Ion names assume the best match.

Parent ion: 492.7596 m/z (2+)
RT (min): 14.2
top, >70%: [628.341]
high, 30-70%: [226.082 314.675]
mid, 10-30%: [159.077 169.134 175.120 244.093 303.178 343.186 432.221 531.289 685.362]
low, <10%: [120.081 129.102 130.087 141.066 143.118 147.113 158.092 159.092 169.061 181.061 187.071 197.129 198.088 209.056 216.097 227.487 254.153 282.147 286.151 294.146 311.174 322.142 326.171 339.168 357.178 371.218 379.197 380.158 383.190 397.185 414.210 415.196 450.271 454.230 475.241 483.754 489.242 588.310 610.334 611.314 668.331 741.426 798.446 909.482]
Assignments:
628.341	y5+
314.675	y5++
226.082	b2-H2O+
244.093	b2+
432.221	y3+
303.178	y2+
169.134	internal PV-CO
531.289	y4+
159.077	a1+
175.120	y1+
741.426	y6+
798.446	y7+
187.071	b1+
339.168	b3-H2O+
197.129	internal PV
611.314	y5-NH3+
286.151	y2-NH3+
216.097	a2+
483.754	p-H2O++
414.210	y3-H2O+
357.178	b3+
326.171	internal PVE
158.092	y1-NH3+
454.230	b4+
610.334	y5-H2O+
415.196	y3-NH3+
371.218	y6++
Leading candidate: [Carbamidomethyl]-EGLPVEQR
Confidence: 50%
Runners-up: E[Carbamidomethyl]GLPVEQR - 40%

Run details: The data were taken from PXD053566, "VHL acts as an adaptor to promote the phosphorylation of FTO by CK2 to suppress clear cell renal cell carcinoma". Species of origin: Homo sapiens. Peptides separated by nano-LC and analysed on a Q Exactive HF-X with nanospray ESI; full scan m/z 350-1500 at 60000 resolution, top-40 HCD MS/MS at 15000 resolution, NCE 27%. Cleaved with trypsin. Precursor fragmentation: HCD.